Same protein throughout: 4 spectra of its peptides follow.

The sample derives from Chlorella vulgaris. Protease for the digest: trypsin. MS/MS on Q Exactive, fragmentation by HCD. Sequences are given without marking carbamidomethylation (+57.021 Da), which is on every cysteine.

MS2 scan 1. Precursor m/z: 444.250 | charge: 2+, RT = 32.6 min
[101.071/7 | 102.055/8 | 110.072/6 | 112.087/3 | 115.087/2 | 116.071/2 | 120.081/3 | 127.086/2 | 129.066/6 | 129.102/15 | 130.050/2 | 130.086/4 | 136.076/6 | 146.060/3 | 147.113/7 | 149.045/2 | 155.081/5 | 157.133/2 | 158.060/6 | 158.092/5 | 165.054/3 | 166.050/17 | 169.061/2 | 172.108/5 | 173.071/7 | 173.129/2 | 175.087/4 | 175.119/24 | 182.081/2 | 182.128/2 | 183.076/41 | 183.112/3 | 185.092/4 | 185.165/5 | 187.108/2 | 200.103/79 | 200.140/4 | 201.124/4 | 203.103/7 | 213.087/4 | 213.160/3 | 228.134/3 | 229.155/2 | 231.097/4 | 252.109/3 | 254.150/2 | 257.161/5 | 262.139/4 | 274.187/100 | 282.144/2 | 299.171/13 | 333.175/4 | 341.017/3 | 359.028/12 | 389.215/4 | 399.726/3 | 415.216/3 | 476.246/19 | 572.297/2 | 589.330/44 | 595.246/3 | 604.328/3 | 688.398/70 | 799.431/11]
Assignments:
y1: 175.119
y2: 274.187
y3: 389.215
y4: 476.246
y5: 589.330
y6: 688.398
b2: 200.103
b3: 299.171
y1-NH3: 158.092
y2-NH3: 257.161
y5-NH3: 572.297
y7-NH3: 799.431
y7-H2O^2: 399.726
b2-NH3: 183.076
b3-NH3: 282.144
a2: 172.108
int. LS-CO: 173.129
int. LS-H2O: 183.112
int. VL-CO: 185.165
int. QV-CO: 200.140
int. LS: 201.124
int. VL: 213.160
int. QV: 228.134
int. VLSD: 415.216
Imm-Q: 101.071
Imm-R-NH3: 112.087
Rank 1: AQVLSDVR
Certainty: confident, 99%

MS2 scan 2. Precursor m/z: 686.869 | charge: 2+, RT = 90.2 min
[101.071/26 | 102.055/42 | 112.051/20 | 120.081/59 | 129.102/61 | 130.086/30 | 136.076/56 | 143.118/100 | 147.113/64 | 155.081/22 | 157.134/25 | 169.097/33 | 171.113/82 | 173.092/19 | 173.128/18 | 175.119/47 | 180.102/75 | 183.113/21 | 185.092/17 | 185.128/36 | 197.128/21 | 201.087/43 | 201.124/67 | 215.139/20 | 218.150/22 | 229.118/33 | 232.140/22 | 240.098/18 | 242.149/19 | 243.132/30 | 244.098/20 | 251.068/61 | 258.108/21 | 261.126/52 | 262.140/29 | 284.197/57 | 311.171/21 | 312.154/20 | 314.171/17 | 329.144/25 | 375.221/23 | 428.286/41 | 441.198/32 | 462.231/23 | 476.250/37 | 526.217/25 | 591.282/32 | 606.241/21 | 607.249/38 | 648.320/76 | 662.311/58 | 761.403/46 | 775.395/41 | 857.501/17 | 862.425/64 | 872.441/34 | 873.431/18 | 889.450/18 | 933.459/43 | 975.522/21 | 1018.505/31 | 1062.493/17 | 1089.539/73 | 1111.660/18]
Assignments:
y1: 147.113
y2: 262.140
y3: 375.221
y6: 648.320
y7: 761.403
y9: 1018.505
y10: 1089.539
b2: 171.113
b3: 284.197
y1-H2O: 129.102
y1-NH3: 130.086
y8-NH3: 872.441
a2: 143.118
int. IAE: 314.171
int. AEQ: 329.144
Imm-Q: 101.071
Imm-E: 102.055
Rank 1: GIIAEQLGTDLDK
Certainty: confident, 99%

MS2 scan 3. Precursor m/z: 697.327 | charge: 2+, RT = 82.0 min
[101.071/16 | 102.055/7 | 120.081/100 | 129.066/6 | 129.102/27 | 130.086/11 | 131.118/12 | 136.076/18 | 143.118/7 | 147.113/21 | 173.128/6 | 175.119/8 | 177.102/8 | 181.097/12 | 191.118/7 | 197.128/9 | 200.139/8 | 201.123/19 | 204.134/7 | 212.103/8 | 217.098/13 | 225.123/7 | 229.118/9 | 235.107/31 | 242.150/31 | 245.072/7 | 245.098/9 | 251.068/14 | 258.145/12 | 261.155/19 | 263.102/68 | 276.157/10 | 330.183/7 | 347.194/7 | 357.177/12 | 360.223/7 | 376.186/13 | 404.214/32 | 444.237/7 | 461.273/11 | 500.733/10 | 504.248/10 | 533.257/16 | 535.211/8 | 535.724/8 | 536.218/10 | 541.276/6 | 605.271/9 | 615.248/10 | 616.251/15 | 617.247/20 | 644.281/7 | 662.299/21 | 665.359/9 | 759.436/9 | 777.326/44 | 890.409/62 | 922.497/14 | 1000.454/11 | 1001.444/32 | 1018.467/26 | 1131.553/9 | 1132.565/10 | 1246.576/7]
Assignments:
y1: 147.113
y2: 276.157
y3: 347.194
y4: 404.214
y5: 533.257
y6: 662.299
y7: 777.326
y8: 890.409
y9: 1018.467
y10: 1131.553
y11: 1246.576
b2: 263.102
b3: 376.186
b4: 504.248
y1-H2O: 129.102
y1-NH3: 130.086
y2-H2O: 258.145
y9-H2O: 1000.454
y9-NH3: 1001.444
y9-H2O^2: 500.733
a2: 235.107
int. GA: 129.066
int. DI-CO: 201.123
int. DI: 229.118
int. IQ: 242.150
int. DIQ: 357.177
Imm-Q: 101.071
Imm-E: 102.055
Imm-F: 120.081
y10+i: 1132.565
Rank 1: FDIQLDEEGAEK
Certainty: confident, 99%
Another precursor seems to contribute: M(ox)PNIYNALTVGGK, 2+, precursor 697.36. Ions: y2 204.134, y3 261.155, y4 360.223, y5 461.273, y8 759.436, y9 922.497

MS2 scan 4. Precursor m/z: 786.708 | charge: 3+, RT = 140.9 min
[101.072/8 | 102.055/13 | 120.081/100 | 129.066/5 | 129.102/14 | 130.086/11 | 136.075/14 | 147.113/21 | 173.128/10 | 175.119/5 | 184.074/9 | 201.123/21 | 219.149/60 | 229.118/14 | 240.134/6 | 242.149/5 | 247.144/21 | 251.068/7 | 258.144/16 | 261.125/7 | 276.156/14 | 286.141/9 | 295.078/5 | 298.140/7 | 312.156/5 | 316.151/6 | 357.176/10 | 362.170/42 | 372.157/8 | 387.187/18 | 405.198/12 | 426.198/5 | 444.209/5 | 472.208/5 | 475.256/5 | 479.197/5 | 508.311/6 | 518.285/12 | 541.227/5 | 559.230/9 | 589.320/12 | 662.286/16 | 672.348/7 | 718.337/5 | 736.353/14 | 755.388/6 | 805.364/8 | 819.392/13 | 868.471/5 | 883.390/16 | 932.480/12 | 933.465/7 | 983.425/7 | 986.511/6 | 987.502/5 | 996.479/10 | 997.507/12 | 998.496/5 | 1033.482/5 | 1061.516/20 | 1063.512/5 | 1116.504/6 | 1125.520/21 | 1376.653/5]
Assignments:
y1: 147.113
y2: 276.156
y3: 405.198
y4: 518.285
y5: 589.320
y6: 736.353
y7: 883.390
y8: 996.479
y9: 1125.520
b2: 247.144
b3: 362.170
b4: 475.256
b7: 718.337
b8: 805.364
b10: 1033.482
y1-H2O: 129.102
y1-NH3: 130.086
y2-H2O: 258.144
y3-H2O: 387.187
y7-CH4SO: 819.392
y8-CH4SO: 932.480
y9-CH4SO: 1061.516
a2: 219.149
int. GA-CO: 101.072
int. GA: 129.066
int. SL-CO: 173.128
int. SL: 201.123
int. DL: 229.118
int. LGA: 242.149
int. IM(ox): 261.125
int. DLG: 286.141
int. M(ox)M(ox): 295.078
int. DSL-H2O: 298.140
int. DSL: 316.151
int. DLGA: 357.176
int. IM(ox)M(ox)A: 479.197
Imm-E: 102.055
Imm-F: 120.081
Rank 1: FVDLGADSLDTVEIM(ox)M(ox)ALEEK
Certainty: confident, 99%

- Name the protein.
  Acyl carrier protein (D9Q98_006087, A0A9D4TX75).

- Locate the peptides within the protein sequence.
  AQVLSDVR (39-46), GIIAEQLGTDLDK (47-59), FVDLGADSLDTVEIMMALEEK (66-86), FDIQLDEEGAEK (87-98).

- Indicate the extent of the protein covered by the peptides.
  Residue count: 54 covered of 114 total (47%).